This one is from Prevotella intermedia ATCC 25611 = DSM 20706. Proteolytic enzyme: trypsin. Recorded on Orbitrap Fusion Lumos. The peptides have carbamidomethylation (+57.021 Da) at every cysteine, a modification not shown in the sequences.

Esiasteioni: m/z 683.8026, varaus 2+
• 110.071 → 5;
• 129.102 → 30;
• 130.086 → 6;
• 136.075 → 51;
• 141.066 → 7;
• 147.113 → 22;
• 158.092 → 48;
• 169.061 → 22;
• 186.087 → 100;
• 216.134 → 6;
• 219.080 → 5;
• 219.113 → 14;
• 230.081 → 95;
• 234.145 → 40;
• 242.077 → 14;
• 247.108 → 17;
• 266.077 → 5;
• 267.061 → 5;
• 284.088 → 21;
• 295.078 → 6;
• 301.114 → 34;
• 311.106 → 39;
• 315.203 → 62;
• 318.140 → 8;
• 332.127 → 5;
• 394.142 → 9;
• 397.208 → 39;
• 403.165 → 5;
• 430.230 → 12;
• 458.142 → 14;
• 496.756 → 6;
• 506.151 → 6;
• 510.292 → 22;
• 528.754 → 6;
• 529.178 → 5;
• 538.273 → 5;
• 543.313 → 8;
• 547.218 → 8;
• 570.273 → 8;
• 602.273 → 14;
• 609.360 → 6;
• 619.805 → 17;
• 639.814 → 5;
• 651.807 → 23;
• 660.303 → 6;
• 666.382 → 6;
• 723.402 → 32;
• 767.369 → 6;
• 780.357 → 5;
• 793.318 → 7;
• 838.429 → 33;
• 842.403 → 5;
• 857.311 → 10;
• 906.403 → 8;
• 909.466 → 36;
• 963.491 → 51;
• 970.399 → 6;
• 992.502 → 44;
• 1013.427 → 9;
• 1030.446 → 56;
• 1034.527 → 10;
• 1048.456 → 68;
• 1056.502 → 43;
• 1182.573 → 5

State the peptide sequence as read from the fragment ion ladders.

Precursor: m/z 683.8026; charge: 2+; neutral mass: 1365.591 Da.

y ions: C-terminus first, starting mass water plus a proton (19.018):
y1 147.113: +128.095 = K
y2 234.145: +87.032 = S
y3 397.208: +163.063 = Y
y4 510.292: +113.084 = L/I
y5 609.360: +99.068 = V
y6 666.382: +57.022 = G
y7 723.402: +57.020 = G
y8 838.429: +115.027 = D
y9 909.466: +71.037 = A
y10 1056.502: +147.036 = M(+15.99)
End of the y ladder to MH+: 310.10 = a mass that would fit M(+15.99) + Y

The b-ion series, read from the N-terminus, with a start of 1.007 (one proton):
b2 311.106: +310.099 = a mass that would fit M(+15.99) + Y
b3 458.142: +147.036 = M(+15.99)
b4 529.178: +71.036 = A
b ion 857.311: +328.133 = a gap, left open
b ion 970.399: +113.088 = L/I
Delta (MH+ - H2O - last b): 378.19 = a gap, left open

What the steps support is <gap 310.099>M(ox)ADGGVLYSK; they leave the rest open. Leu and Ile weigh the same, so both are written L.

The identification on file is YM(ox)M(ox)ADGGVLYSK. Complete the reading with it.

The gap of 310.099 is YM(ox), calculated 310.099.
Peptide mass: 1365.594 Da (calculated).

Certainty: confident
Explained peaks: {"y(1)-H2O": 129.102, "y(1)-NH3": 130.086, "Imm-Y": 136.075, "y(1)": 147.113, "y(2)-H2O": 216.134, "y(2)": 234.145, "b(2)-CH4SO": 247.108, "int. ADGG": 301.114, "b(2)": 311.106, "b(3)-CH4SO": 394.142, "y(3)": 397.208, "b(3)": 458.142, "y(10)-CH4SO^2": 496.756, "y(4)": 510.292, "y(10)^2": 528.754, "b(4)": 529.178, "y(11)-CH4SO^2": 570.273, "y(11)^2": 602.273, "y(5)": 609.360, "precursor-CH4SO^2": 651.807, "y(6)": 666.382, "y(7)": 723.402, "b(8)-CH4SO": 793.318, "y(8)": 838.429, "b(8)": 857.311, "b(9)-CH4SO": 906.403, "y(9)": 909.466, "b(9)": 970.399, "y(10)-CH4SO": 992.502, "y(10)": 1056.502}